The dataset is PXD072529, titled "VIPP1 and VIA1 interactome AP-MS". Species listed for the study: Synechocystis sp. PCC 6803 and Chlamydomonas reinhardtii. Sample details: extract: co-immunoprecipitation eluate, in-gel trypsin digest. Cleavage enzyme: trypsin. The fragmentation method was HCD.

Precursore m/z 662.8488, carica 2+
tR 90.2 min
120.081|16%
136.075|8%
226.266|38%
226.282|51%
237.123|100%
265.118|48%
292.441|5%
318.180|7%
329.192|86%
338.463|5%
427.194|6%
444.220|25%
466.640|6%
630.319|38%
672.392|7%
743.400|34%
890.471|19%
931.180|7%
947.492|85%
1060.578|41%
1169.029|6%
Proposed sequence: TYIGFLSVN(deam)GPR - firm
Mods: deamidation on N9 | Monoisotopic mass: 1323.6823 Da | Precursor error: +0.6 ppm | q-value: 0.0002 | Precursor neutral mass: 1323.683 Da | Order not fixed by the main ion series: T1-Y2, S7-V8, G10-R12
Matched peaks: 237.123 [a2], 329.192 [y3], 947.492 [y9], 265.118 [b2], 1060.578 [y10], 630.319 [y6], 743.400 [y7], 444.220 [y4], 890.471 [y8], 120.081 [imm(F)], 136.075 [imm(Y)], 318.180 [internal IGF], 427.194 [y4-NH3]